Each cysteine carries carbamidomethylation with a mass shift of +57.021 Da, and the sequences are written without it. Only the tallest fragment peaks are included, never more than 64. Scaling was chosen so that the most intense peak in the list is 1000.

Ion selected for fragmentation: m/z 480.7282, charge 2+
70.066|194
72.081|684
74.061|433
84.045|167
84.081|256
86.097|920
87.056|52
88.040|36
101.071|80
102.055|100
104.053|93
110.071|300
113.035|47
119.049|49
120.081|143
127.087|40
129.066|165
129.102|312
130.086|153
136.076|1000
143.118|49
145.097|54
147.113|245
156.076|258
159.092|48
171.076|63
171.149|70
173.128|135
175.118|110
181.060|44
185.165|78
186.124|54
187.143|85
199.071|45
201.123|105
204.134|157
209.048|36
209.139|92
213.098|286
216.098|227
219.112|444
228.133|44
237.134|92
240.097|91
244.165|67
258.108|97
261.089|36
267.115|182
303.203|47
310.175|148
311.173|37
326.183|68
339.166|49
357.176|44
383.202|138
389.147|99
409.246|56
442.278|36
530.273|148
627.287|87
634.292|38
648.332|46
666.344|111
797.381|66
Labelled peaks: 136.076: Y immonium; 72.081: V immonium; 129.102: y1-H2O; 84.081: K-NH3 immonium; 147.113: y1; 267.115: a2; 84.045: E-H2O immonium; 130.086: y1-NH3; 310.175: y2; 666.344: y5; 102.055: E immonium; 389.147: int MEQ; 104.053: M immonium; 101.071: Q immonium; 797.381: y6; 409.246: y3; 339.166: int EQV-H2O; 648.332: y5-H2O; 357.176: int EQV
Candidates: {"YMEQVYK": "confident, 98%"}
Modified residues: none
Explained intensity: 40%
Bond coverage: 5 of 6
Source protein: HMG I/Y like protein (AT-1SNBP, Q93YH8)
Location: 62-68
Protein's organism: Glycine max
Order taken from the database: E3-Q4

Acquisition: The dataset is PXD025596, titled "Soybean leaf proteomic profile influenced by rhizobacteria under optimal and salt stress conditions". The sample derives from Glycine max. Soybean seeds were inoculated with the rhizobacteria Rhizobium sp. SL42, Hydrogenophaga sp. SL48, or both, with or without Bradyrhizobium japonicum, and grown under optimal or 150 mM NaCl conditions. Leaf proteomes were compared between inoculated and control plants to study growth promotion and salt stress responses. Sample conditions: material: leaf; setting: growth chamber, vermiculite; time: 28 days after planting. The protein sample was treated with trypsin for digestion. Instrument: Q Exactive HF.